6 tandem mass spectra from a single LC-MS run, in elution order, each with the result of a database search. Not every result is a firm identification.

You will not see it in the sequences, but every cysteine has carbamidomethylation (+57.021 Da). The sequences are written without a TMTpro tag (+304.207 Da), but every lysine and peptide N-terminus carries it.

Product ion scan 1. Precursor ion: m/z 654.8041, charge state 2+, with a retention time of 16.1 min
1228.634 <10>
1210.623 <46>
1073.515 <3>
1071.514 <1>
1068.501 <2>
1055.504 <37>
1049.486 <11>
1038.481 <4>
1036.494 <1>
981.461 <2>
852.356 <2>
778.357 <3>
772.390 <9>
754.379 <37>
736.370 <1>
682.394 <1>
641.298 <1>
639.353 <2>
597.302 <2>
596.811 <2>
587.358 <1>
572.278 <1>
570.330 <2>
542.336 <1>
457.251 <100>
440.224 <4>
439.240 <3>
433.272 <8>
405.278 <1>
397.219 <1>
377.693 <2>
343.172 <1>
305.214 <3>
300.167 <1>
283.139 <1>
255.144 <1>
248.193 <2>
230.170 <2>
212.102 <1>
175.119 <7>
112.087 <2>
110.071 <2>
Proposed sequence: QHS[Phospho]DPGGAR [firm, 99%]
Bond coverage: 5 of 8; Order not shown by the fragments: P5-A8
Peaks accounted for:
110.071  imm H
112.087  imm R-NH3
175.119  y(1)+
212.102  int PGG
283.139  int PGGA
305.214  intact tag
343.172  y(4)-NH3+
377.693  b(4)-H3PO4++
405.278  a(1)+
433.272  b(1)+
440.224  y(5)-NH3+
457.251  y(5)+
542.336  a(2)+
570.330  b(2)+
572.278  y(6)+
639.353  b(3)-H3PO4+
641.298  y(7)-H3PO4+
754.379  b(4)-H3PO4+
778.357  y(8)-H3PO4+
852.356  b(4)+

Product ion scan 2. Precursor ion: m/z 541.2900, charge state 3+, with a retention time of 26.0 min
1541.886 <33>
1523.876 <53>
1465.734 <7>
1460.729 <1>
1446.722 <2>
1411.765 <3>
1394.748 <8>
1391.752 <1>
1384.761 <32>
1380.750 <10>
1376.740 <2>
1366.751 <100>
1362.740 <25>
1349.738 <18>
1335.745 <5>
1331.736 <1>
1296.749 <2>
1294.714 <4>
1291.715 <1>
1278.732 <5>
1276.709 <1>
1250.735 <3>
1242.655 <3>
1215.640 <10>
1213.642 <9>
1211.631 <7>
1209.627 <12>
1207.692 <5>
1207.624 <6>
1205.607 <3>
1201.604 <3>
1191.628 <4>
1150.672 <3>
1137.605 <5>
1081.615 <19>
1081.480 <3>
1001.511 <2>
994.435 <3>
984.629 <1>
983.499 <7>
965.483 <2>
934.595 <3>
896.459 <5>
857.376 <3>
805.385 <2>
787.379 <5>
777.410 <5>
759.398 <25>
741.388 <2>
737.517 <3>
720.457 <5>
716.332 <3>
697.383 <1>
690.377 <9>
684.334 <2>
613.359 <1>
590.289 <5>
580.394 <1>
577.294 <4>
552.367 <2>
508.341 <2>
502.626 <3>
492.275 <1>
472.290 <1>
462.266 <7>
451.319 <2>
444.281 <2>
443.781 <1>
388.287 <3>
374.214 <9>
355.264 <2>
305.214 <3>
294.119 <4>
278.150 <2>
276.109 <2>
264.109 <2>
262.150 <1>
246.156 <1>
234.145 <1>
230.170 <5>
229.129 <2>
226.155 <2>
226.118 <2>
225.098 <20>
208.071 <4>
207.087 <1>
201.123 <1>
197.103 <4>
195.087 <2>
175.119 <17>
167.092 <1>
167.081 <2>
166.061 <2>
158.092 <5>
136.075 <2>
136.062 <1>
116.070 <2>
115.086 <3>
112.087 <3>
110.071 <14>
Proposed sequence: KAGS[Phospho]SEGAAR [good, 90%]
Bond coverage: 5 of 9; Order not shown by the fragments: A2-S4, S5-E6, G7-A8
Peaks accounted for:
112.087  imm R-NH3
158.092  y(1)-NH3+
175.119  y(1)+
229.129  y(2)-NH3+
246.156  y(2)+
305.214  intact tag
374.214  y(4)+
590.289  y(6)+
716.332  y(8)-H3PO4+
737.517  b(1)+
934.595  b(4)-H3PO4+
1150.672  b(6)-H3PO4+
1207.692  b(7)-H3PO4+
1278.732  b(8)-H3PO4+

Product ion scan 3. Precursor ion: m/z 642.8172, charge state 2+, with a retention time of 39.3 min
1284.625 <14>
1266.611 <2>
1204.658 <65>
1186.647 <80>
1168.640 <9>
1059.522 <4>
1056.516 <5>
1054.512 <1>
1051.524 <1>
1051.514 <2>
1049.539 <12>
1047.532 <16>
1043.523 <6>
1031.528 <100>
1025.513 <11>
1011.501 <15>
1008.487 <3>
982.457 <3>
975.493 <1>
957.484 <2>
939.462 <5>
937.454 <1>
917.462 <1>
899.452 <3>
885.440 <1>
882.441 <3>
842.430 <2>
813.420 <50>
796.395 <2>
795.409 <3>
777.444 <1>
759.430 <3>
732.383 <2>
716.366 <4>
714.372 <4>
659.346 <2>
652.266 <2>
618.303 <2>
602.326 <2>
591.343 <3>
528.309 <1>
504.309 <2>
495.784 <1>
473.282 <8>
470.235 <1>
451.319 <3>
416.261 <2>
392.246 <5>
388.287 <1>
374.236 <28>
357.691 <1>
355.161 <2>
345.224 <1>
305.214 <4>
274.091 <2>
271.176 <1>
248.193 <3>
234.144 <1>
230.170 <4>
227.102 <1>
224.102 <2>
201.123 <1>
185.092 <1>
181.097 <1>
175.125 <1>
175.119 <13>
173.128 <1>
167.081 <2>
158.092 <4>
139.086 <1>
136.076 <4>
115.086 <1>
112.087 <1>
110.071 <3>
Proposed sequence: S[Phospho]PGGEQGLR [firm, 99%]
Bond coverage: 7 of 8; Order not shown by the fragments: G7-L8
Peaks accounted for:
112.087  imm R-NH3
158.092  y(1)-NH3+
175.119  y(1)+
271.176  y(2)-NH3+
305.214  intact tag
345.224  y(3)+
473.282  y(4)+
528.309  b(3)-H3PO4+
602.326  y(5)+
659.346  y(6)+
714.372  b(5)-H3PO4+
716.366  y(7)+
795.409  y(8)-H2O+
796.395  y(8)-NH3+
813.420  y(8)+
842.430  b(6)-H3PO4+
899.452  b(7)-H3PO4+
1284.625  prec+

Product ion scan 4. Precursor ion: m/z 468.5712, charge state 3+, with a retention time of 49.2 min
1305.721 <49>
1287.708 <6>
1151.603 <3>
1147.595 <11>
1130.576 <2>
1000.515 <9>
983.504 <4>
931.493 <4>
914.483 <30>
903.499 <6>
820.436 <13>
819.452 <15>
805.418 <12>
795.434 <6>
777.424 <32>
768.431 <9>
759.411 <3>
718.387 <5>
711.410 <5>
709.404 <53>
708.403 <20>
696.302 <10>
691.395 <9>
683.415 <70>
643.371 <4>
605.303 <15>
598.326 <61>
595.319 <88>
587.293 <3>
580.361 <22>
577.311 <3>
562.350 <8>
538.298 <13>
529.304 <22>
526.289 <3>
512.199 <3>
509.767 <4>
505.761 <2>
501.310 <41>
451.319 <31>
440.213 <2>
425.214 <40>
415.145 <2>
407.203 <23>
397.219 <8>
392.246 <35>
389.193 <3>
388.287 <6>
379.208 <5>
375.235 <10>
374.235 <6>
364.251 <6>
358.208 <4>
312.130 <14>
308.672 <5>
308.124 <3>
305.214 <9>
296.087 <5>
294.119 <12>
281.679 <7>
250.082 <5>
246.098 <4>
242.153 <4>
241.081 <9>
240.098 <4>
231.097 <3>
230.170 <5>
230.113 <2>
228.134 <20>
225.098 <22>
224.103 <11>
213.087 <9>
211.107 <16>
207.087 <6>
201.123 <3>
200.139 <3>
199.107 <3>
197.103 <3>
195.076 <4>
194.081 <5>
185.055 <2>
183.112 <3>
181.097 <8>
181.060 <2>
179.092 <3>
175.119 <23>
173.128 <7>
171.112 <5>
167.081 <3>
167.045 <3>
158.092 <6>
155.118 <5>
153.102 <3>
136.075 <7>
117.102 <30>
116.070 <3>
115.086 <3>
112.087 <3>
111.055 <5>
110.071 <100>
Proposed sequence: SHS[Phospho]IGYSIR [firm, 99%]
Bond coverage: 7 of 8; Order not shown by the fragments: S7-I8
Peaks accounted for:
110.071  imm H
112.087  imm R-NH3
136.075  imm Y
158.092  y(1)-NH3+
171.112  int IG
173.128  int SI-CO
175.119  y(1)+
183.112  int SI-H2O
201.123  int SI
305.214  intact tag
308.124  int GYS
358.208  y(3)-NH3+
364.251  a(1)+
375.235  y(3)+
392.246  b(1)+
501.310  a(2)+
509.767  b(7)-H3PO4++
529.304  b(2)+
538.298  y(4)+
577.311  y(5)-H2O+
595.319  y(5)+
598.326  b(3)-H3PO4+
696.302  b(3)+
708.403  y(6)+
711.410  b(4)-H3PO4+
768.431  b(5)-H3PO4+
777.424  y(7)-H3PO4+
914.483  y(8)-H3PO4+
931.493  b(6)-H3PO4+

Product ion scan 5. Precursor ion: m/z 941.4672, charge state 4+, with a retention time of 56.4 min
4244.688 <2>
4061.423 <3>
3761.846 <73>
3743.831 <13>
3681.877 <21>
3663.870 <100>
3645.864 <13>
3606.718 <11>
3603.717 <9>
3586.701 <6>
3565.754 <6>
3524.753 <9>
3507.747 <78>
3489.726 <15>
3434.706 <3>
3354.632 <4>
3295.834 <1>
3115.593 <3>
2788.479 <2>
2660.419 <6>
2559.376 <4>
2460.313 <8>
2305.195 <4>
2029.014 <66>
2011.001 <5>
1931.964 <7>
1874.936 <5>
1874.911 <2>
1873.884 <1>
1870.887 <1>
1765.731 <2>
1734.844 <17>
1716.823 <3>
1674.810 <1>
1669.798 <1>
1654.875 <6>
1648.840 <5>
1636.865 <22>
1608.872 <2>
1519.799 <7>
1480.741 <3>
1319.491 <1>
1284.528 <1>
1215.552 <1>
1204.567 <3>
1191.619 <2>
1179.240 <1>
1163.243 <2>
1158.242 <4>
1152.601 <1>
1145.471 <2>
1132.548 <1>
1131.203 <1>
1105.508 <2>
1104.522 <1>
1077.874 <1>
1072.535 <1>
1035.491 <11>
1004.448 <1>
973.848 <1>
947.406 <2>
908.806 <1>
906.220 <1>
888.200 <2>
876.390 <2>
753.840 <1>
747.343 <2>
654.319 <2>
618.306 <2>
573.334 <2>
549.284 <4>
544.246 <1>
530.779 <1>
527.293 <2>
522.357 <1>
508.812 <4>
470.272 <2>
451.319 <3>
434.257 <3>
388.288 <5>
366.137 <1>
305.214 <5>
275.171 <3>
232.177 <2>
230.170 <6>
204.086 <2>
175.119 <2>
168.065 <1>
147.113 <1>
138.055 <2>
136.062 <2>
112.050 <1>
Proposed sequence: EDS[Phospho]EEQTVKPGPEEGTSEEGKGPPTR [good, 95%]
Bond coverage: 13 of 25; Order not shown by the fragments: S3-K9, P12-E13, G15-E18, G20-K21
Peaks accounted for:
175.119  y(1)+
305.214  intact tag
434.257  b(1)+
470.272  y(4)+
508.812  y(7)++
527.293  y(5)+
549.284  b(2)+
573.334  y(8)++
618.306  b(3)-H3PO4+
747.343  b(4)-H3PO4+
876.390  b(5)-H3PO4+
1004.448  b(6)-H3PO4+
1163.243  b(24)+++
1204.567  b(8)-H3PO4+
1284.528  b(8)-H2O+
1519.799  y(12)+
1636.865  b(9)-H3PO4+
1648.840  y(13)+
1716.823  b(9)-H2O+
1734.844  b(9)+
1874.936  y(15)+
1931.964  y(16)+
2011.001  y(17)-H2O+
2029.014  y(17)+

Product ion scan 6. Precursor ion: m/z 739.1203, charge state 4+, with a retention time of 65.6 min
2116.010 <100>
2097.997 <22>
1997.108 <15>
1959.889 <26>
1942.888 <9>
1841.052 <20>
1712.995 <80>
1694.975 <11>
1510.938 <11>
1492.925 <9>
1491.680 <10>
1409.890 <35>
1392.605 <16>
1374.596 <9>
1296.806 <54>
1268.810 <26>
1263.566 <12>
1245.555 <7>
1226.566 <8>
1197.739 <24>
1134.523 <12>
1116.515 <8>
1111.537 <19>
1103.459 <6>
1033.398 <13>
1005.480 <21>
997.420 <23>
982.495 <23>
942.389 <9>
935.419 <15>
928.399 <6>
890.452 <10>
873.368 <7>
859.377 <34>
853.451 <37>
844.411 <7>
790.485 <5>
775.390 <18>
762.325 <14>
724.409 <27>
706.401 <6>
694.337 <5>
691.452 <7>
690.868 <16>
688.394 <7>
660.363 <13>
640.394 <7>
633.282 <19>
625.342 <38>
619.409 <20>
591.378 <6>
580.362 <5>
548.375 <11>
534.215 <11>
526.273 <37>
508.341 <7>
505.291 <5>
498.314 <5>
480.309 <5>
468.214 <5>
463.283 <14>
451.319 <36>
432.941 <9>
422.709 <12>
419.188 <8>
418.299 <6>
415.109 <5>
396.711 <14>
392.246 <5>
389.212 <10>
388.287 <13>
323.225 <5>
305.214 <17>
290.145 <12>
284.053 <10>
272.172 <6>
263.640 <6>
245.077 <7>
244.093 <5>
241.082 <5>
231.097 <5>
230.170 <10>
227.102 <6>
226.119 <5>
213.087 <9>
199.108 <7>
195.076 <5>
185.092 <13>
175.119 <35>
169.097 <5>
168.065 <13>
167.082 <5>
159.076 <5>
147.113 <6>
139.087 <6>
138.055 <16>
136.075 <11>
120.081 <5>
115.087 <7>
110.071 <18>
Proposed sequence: RRPTPATLVLTSDQSS[Phospho]PEVDEDR [fair, 65%]; RRPTPATLVLTS[Phospho]DQSSPEVDEDR [speculative, 15%]; RRPTPATLVLTSDQS[Phospho]SPEVDEDR [speculative, 10%]
Peaks accounted for (first sequence):
175.119  y(1)+
290.145  y(2)+
305.214  intact tag
419.188  y(3)+
432.941  b(9)+++
534.215  y(4)+
633.282  y(5)+
640.394  b(9)-NH3++
762.325  y(6)+
790.485  b(12)-H2O++
859.377  y(7)+
928.399  y(8)-H3PO4+
1197.739  b(8)+
1268.810  a(9)+
1296.806  b(9)+
1409.890  b(10)+
1492.925  b(11)-H2O+
1510.938  b(11)+
1694.975  b(13)-H2O+
1712.995  b(13)+
1841.052  b(14)+
1997.108  b(16)-H3PO4+

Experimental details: Source organism: Rattus norvegicus. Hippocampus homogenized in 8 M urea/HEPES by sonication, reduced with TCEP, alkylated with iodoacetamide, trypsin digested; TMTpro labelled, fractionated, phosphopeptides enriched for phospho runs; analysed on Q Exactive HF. Conditions of this sample: material: hippocampus; time: young adult (8 weeks old at start); extract: phosphopeptide enrichment; tmt mix: ethanol gavage and water gavage rats; fraction: 3. Peptides were produced with trypsin as the protease. Measured on Q Exactive HF.